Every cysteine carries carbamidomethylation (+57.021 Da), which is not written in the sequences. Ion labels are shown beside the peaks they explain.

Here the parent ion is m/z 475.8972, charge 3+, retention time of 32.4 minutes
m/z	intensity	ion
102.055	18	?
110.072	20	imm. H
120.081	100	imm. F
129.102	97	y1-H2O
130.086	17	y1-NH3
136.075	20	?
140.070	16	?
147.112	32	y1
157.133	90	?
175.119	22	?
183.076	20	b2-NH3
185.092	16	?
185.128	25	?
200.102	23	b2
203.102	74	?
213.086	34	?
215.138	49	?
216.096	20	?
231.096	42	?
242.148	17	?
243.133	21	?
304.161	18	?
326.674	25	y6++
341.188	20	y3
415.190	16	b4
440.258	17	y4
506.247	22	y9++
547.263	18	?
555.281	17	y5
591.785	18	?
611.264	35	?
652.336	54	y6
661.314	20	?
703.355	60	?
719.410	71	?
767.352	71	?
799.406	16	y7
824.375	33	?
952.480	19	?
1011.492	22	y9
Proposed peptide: AQNTPDFPDVHGK (0.99)
Elemental formula: C62H92N18O21
Backbone bonds with an ion: 8 of 12
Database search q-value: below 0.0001
Protein's organism: Nasonia vitripennis

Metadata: Sample from Nasonia vitripennis. Digest: trypsin. The instrument in this experiment was Q Exactive HF.